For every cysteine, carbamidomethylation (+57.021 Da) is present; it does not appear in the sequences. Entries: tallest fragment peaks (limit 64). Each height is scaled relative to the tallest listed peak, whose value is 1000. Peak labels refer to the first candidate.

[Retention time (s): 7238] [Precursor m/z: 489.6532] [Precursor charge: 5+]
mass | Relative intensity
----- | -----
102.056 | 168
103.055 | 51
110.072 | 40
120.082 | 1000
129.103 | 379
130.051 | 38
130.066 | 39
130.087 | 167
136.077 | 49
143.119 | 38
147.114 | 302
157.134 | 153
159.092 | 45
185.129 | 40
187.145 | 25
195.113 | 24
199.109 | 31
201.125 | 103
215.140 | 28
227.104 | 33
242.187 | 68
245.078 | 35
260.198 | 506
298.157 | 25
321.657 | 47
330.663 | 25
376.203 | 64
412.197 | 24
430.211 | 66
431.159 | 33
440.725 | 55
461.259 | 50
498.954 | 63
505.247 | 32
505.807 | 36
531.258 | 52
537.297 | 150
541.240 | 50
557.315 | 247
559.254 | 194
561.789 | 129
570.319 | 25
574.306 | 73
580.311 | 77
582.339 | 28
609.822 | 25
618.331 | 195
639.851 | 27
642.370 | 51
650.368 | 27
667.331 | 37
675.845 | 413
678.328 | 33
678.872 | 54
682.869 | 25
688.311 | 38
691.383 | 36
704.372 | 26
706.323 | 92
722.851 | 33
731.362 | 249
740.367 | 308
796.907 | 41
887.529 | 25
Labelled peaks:
ion	m/z
y1	147.114
y2	260.198
y9++	570.319
y11++	691.383
y11+++	461.259
y12+++	498.954
y13+++	537.297
y14+++	580.311
b3	430.211
b4	559.254
b5	706.323
y1-H2O	129.103
y1-NH3	130.087
y2-H2O	242.187
y11-NH3++	682.869
b2-NH3	298.157
b3-H2O	412.197
b4-H2O	541.240
b5-H2O	688.311
a4	531.258
a5	678.328
int(DE)	245.078
int(WDE)	431.159
imm(E)	102.056
imm(H)	110.072
imm(F)	120.082
imm(W)	159.092
Proposed peptide: KWDEFEDILEERRHVSDLK, very high
Modified residues: none | Monoisotopic mass: 2443.2132 Da | Cleavages seen: 9 of 18 | Organism: Homo sapiens | Neutral mass: 2443.230 Da

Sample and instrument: The sample is from Homo sapiens. Sample details: method: Q Exactive, LC-MS/MS. Enzymatic digestion was performed using trypsin. Acquired with HCD fragmentation.